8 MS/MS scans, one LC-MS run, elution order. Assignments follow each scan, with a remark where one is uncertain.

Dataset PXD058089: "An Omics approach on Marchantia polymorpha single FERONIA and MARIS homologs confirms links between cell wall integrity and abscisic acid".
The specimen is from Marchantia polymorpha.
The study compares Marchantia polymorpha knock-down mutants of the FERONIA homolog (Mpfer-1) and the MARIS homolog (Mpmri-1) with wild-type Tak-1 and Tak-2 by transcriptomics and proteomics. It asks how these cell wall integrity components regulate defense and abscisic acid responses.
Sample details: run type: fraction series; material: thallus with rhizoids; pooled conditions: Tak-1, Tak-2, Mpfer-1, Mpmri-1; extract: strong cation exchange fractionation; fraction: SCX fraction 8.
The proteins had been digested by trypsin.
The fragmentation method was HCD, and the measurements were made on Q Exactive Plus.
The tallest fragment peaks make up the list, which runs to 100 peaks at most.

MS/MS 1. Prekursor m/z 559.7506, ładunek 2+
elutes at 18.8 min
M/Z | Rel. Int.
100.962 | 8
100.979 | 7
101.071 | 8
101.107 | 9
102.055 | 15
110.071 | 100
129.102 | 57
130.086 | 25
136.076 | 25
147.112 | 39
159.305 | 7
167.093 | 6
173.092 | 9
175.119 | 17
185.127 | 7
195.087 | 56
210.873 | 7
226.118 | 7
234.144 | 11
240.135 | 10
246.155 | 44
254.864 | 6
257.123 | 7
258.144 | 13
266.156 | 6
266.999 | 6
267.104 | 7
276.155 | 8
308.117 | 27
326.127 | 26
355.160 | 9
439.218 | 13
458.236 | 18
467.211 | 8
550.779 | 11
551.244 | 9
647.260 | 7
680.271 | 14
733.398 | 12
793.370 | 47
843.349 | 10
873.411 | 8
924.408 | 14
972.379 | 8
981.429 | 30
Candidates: {"HGMPQEYEK": 0.99}
Modified residues: none; Share of listed intensity explained: 70%
Interpreted peaks: y1 147.112 | y2 276.155 | y3 439.218 | y6 793.370 | y7 924.408 | y8 981.429 | b2 195.087 | b3 326.127 | b5 551.244 | b7 843.349 | b8 972.379 | y1-H2O 129.102 | y1-NH3 130.086 | y2-H2O 258.144 | b3-H2O 308.117 | a2 167.093 | PQ internal 226.118 | PQE internal 355.160 | imm(Q) 101.071 | imm(K) 101.107 | imm(E) 102.055 | imm(H) 110.071 | imm(Y) 136.076

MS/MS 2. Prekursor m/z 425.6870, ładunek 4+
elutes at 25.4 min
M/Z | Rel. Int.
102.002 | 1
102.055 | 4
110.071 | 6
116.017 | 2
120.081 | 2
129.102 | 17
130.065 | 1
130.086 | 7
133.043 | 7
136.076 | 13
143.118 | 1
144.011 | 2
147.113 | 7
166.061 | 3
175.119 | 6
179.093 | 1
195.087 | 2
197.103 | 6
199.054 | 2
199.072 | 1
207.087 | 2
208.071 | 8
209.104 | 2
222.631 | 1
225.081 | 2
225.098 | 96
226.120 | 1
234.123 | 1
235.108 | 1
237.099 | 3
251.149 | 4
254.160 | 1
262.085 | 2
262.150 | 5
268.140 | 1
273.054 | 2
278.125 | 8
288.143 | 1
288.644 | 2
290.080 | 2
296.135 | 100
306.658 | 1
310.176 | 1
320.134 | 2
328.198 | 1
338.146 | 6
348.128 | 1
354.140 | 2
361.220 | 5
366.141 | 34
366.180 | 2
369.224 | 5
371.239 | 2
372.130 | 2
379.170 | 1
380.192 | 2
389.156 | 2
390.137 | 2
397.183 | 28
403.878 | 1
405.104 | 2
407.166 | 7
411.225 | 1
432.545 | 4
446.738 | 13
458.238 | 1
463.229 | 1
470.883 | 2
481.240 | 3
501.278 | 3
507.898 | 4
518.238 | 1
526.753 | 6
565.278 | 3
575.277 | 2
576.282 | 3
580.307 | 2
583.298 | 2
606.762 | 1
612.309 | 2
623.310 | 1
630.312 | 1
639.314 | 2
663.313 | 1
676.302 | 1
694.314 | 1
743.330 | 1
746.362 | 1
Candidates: {"C(cam)EDDKC(cam)PRPMTYK": 0.90}
Modified residues: carbamidomethylation on C1 and carbamidomethylation on C6; Share of listed intensity explained: 18%
Interpreted peaks: y1 147.113 | y2 310.176 | y3 411.225 | y5 639.314 | y7 2+ 446.738 | y8 2+ 526.753 | y10 3+ 432.545 | y11 3+ 470.883 | b2 290.080 | b3 405.104 | y1-H2O 129.102 | y1-NH3 130.086 | y8-NH3 2+ 518.238 | a1 133.043 | a2 262.085 | imm(E) 102.055 | imm(Y) 136.076
Probably co-isolated: LHETVEGM(ox)VSR, charge 3, m/z 425.21; its peaks: y1 175.119 | b2 251.149 | y2 262.150 | y3 361.220 | b3 380.192 | b4 481.240 | y5 565.278 | b5 580.307 | y6 694.314

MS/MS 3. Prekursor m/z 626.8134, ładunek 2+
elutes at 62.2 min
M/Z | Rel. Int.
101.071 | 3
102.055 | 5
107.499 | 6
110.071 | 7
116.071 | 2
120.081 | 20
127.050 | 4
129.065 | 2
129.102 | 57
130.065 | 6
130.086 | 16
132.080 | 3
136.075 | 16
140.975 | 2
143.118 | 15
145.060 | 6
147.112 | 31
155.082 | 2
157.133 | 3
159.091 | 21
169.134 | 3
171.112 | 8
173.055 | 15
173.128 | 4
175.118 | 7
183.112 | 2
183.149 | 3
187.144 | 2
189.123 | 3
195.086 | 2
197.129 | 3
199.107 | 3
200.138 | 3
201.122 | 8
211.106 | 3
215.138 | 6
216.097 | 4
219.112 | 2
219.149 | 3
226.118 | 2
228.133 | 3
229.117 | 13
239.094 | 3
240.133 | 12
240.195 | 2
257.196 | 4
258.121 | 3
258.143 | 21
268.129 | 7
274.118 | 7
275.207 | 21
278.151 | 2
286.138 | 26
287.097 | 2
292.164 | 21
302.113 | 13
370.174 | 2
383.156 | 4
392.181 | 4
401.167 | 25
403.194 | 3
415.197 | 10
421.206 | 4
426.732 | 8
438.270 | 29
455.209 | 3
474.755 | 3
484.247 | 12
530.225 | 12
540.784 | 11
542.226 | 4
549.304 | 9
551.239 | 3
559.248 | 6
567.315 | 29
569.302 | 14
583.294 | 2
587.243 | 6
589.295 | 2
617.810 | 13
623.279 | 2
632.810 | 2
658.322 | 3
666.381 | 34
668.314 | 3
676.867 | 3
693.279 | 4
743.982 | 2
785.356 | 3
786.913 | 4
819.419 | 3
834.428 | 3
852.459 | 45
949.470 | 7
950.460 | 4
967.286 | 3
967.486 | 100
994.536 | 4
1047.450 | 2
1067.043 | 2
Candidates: {"DGIDWVEYKK": 0.99}
Modified residues: none; Share of listed intensity explained: 78%; From protein: Ferredoxin--NADP reductase, chloroplastic (AXG93_3612s1120, A0A176WBD1); Organism: Marchantia polymorpha
Interpreted peaks: y1 147.112 | y2 275.207 | y3 438.270 | y4 567.315 | y5 666.381 | y6 852.459 | y6 2+ 426.732 | y7 967.486 | y7 2+ 484.247 | y8 2+ 540.784 | y9 2+ 569.302 | b2 173.055 | b3 286.138 | b4 401.167 | b5 587.243 | y1-H2O 129.102 | y1-NH3 130.086 | y2-H2O 257.196 | y4-H2O 549.304 | y7-H2O 949.470 | y7-NH3 950.460 | b3-H2O 268.129 | b4-H2O 383.156 | a2 145.060 | a3 258.143 | a5 559.248 | prec-H2O 2+ 617.810 | GI-CO internal 143.118 | GI internal 171.112 | ID-CO internal 201.122 | ID internal 229.117 | DW-CO internal 274.118 | YK internal 292.164 | DW internal 302.113 | VEY internal 392.181 | EYK-H2O internal 403.194 | IDW internal 415.197 | EYK internal 421.206 | DWVE internal 530.225 | imm(E) 102.055 | imm(Y) 136.075 | imm(W) 159.091

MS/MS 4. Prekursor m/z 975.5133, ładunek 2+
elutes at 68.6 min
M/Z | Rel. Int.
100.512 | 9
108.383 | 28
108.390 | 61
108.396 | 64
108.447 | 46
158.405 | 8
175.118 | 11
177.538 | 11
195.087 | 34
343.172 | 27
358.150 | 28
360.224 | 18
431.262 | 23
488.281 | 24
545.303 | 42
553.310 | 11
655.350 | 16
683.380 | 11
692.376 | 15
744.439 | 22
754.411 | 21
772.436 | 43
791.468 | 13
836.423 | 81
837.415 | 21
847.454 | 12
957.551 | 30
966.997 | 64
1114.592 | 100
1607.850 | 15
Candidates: {"RGEPIPADGQGPIIIC(cam)TR": 0.60}
Interpreted peaks: y1 175.118 | y10 1114.592 | y15 1607.850 | b3 343.172 | b5 553.310 | b8 836.423 | b14-H2O 2+ 692.376 | prec-NH3 2+ 966.997

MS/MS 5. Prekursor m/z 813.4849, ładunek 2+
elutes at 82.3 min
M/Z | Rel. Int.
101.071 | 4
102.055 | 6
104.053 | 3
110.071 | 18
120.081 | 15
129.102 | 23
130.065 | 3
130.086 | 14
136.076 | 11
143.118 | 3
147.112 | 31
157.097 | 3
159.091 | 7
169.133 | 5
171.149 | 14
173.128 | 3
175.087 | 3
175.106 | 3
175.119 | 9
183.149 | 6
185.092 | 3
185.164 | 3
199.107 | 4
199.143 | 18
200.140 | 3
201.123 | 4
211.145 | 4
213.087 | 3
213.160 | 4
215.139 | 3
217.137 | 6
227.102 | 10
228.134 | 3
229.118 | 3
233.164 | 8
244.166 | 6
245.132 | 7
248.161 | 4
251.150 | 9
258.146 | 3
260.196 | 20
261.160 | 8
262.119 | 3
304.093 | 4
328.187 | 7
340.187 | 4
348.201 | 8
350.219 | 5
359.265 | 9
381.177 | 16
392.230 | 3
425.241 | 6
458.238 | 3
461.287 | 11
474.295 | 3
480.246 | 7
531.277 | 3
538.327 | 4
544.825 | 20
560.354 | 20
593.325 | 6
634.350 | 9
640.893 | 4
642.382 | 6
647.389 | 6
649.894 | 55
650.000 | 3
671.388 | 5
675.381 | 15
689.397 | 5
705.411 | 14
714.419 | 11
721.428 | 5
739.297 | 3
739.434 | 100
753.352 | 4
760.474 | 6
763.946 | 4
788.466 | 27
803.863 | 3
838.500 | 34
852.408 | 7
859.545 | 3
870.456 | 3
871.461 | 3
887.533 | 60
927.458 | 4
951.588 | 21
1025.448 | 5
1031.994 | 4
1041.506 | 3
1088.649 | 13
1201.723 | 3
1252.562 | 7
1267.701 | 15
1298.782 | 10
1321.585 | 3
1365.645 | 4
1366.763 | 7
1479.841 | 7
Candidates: {"VVEPLHLVPPADVLK": 0.99}
Modified residues: none; Share of listed intensity explained: 77%; From protein: BTB domain-containing protein (AXG93_903s1160, A0A176W107); Organism: Marchantia polymorpha
Interpreted peaks: y1 147.112 | y2 260.196 | y3 359.265 | y4 474.295 | y6 642.382 | y7 739.434 | y8 838.500 | y9 951.588 | y10 1088.649 | y10 2+ 544.825 | y11 1201.723 | y12 1298.782 | y12 2+ 649.894 | y13 2+ 714.419 | y14 2+ 763.946 | b2 199.143 | b3 328.187 | b4 425.241 | b5 538.327 | b6 675.381 | b7 788.466 | b8 887.533 | b12 1267.701 | b12 2+ 634.350 | b13 1366.763 | b14 1479.841 | y1-H2O 129.102 | y1-NH3 130.086 | y7-H2O 721.428 | y12-H2O 2+ 640.893 | y13-H2O 2+ 705.411 | a2 171.149 | a6 647.389 | a7 760.474 | PL-CO internal 183.149 | LV-CO internal 185.164 | EP-CO internal 199.107 | VE-CO internal 201.123 | PL internal 211.145 | LV internal 213.160 | EP internal 227.102 | VE internal 229.118 | LH internal 251.150 | EPL internal 340.187 | PLH internal 348.201 | HLV internal 350.219 | PPAD internal 381.177 | PLHL internal 461.287 | PPADV internal 480.246 | PLHLV internal 560.354 | PPADVL internal 593.325 | imm(E) 102.055 | imm(H) 110.071

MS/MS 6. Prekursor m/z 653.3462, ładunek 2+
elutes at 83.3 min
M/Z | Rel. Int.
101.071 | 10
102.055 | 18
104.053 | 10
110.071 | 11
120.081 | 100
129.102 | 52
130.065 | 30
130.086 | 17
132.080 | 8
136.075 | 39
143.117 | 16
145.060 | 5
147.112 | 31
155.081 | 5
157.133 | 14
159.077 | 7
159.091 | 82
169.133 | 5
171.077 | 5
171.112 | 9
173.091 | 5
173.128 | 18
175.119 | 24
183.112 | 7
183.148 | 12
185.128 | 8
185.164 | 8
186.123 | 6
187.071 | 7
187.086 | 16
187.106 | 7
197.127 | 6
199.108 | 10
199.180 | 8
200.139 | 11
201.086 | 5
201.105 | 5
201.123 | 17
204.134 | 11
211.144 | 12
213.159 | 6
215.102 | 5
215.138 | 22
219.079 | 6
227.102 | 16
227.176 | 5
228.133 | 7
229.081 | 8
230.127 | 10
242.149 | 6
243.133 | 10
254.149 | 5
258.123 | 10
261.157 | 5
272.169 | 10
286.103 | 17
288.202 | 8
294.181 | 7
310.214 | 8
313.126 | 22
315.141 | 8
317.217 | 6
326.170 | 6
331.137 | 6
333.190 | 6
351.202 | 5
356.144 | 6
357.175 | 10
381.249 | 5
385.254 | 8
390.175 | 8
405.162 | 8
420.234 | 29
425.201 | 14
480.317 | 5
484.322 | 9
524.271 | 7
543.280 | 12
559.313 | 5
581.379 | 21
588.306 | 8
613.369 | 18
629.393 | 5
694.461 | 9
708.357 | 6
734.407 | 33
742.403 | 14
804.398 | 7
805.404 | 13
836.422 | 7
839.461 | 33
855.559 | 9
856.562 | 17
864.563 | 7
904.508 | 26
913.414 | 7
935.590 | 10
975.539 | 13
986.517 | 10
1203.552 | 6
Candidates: {"GSWAGLPLVYDK": 0.99}
Modified residues: none; Share of listed intensity explained: 29%; From protein: Prephenate/arogenate dehydrogenase domain-containing protein (AXG93_4324s1360, A0A176W000); Organism: Marchantia polymorpha
Interpreted peaks: y1 147.112 | y3 425.201 | y4 524.271 | y6 734.407 | y8 904.508 | y9 975.539 | b2 145.060 | b3 331.137 | y1-H2O 129.102 | y1-NH3 130.086 | b3-H2O 313.126 | AGL internal 242.149 | PLV internal 310.214 | WAG internal 315.141 | GLPL internal 381.249 | imm(Y) 136.075 | imm(W) 159.091

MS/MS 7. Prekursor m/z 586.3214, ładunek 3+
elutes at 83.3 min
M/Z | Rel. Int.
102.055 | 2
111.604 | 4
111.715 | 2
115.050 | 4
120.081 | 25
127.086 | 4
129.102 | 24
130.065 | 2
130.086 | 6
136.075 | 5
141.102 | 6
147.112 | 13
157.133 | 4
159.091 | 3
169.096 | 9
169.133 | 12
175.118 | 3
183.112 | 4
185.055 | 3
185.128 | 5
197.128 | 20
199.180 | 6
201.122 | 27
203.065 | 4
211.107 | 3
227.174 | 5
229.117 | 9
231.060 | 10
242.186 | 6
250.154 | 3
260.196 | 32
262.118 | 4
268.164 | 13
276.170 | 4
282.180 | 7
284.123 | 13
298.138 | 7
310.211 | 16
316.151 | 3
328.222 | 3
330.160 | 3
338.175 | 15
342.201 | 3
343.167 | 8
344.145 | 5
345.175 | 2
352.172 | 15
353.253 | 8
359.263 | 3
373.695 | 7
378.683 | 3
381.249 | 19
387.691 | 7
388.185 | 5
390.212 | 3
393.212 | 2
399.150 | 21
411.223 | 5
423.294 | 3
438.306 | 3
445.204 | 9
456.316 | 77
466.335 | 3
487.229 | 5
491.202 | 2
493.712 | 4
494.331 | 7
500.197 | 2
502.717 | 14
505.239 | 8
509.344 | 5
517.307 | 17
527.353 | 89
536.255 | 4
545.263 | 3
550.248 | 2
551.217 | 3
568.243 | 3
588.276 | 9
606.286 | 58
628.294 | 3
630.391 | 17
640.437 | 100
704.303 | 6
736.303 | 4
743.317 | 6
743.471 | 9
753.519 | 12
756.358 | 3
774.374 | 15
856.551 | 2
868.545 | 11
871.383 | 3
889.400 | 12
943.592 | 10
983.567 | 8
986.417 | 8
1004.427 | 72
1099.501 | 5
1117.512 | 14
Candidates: {"GGFKDTPADDLLAPVLK": 0.99}
Modified residues: none; Share of listed intensity explained: 82%; From protein: acetyl-CoA C-acyltransferase (AXG93_4085s1170, A0A176WKD8); Organism: Marchantia polymorpha
Interpreted peaks: y1 147.112 | y2 260.196 | y3 359.263 | y4 456.316 | y5 527.353 | y6 640.437 | y7 753.519 | y8 868.545 | y9 983.567 | b2 115.050 | b3 262.118 | b4 390.212 | b5 505.239 | b6 606.286 | b7 2+ 352.172 | b8 774.374 | b8 2+ 387.691 | b9 889.400 | b9 2+ 445.204 | b10 1004.427 | b10 2+ 502.717 | b11 1117.512 | y1-H2O 129.102 | y1-NH3 130.086 | y2-H2O 242.186 | y4-H2O 438.306 | b5-H2O 487.229 | b6-H2O 588.276 | b7-H2O 2+ 343.167 | b8-H2O 756.358 | b8-H2O 2+ 378.683 | b9-H2O 871.383 | b10-H2O 986.417 | b10-H2O 2+ 493.712 | b11-H2O 1099.501 | PA-CO internal 141.102 | LA-CO internal 157.133 | PA internal 169.096 | PV-CO internal 169.133 | LA internal 185.128 | PV internal 197.128 | LL-CO internal 199.180 | DL-CO internal 201.122 | DD-CO internal 203.065 | LL internal 227.174 | DL internal 229.117 | DD internal 231.060 | APV internal 268.164 | FK internal 276.170 | LAP internal 282.180 | PAD internal 284.123 | PVL internal 310.211 | DLL internal 342.201 | DDL internal 344.145 | KDT internal 345.175 | LAPV internal 381.249 | PADD internal 399.150 | imm(F) 120.081

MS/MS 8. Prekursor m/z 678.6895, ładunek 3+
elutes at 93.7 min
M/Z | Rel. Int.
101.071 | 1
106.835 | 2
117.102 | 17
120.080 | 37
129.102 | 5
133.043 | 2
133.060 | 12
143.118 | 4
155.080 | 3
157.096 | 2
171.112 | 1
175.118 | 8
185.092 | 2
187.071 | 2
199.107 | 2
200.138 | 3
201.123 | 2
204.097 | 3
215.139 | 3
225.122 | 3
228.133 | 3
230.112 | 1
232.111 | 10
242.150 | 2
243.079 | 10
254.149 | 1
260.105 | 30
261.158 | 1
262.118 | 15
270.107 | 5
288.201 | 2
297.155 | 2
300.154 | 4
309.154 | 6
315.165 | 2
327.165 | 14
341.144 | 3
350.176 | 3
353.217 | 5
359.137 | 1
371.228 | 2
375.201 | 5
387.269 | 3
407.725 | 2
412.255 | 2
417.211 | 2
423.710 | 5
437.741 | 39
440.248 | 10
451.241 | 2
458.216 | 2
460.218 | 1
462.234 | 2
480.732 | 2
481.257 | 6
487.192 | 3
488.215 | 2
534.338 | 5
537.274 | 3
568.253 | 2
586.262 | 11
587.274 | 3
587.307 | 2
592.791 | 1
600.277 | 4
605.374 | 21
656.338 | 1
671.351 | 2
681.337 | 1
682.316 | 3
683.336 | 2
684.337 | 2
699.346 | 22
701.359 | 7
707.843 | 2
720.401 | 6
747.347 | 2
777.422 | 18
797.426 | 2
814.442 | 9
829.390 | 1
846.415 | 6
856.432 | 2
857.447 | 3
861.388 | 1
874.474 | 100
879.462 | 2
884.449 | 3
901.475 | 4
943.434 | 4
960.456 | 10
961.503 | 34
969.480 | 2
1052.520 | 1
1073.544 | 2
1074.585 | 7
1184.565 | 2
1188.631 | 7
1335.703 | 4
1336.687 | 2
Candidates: {"VC(cam)PTQIFNLSPGDAFVIR": 0.99}
Modified residues: carbamidomethylation on C2; Share of listed intensity explained: 78%
Interpreted peaks: y1 175.118 | y2 288.201 | y3 387.269 | y4 534.338 | y5 605.374 | y6 720.401 | y7 777.422 | y8 874.474 | y8 2+ 437.741 | y9 961.503 | y9 2+ 481.257 | y10 1074.585 | y11 1188.631 | y12 1335.703 | b2 260.105 | b5 586.262 | b6 699.346 | b7 846.415 | b8 960.456 | b9 1073.544 | y8-NH3 857.447 | y16-NH3 2+ 879.462 | b5-H2O 568.253 | b6-H2O 681.337 | b6-NH3 682.316 | b7-NH3 829.390 | b8-NH3 943.434 | a2 232.111 | a6 671.351 | PG internal 155.080 | SP-CO internal 157.096 | PT-CO internal 171.112 | SP internal 185.092 | DA internal 187.071 | PT internal 199.107 | NL-CO internal 200.138 | LS internal 201.123 | NL internal 228.133 | TQ internal 230.112 | QI internal 242.150 | IF internal 261.158 | FN internal 262.118 | PGD internal 270.107 | NLS-H2O internal 297.155 | PTQ-H2O internal 309.154 | NLS internal 315.165 | PTQ internal 327.165 | PGDA internal 341.144 | C(cam)PT internal 359.137 | IFN internal 375.201 | PTQI internal 440.248 | FNLS internal 462.234 | C(cam)PTQ internal 487.192 | PGDAF internal 488.215 | PTQIFN internal 701.359 | imm(Q) 101.071 | imm(F) 120.080 | imm(C(cam)) 133.043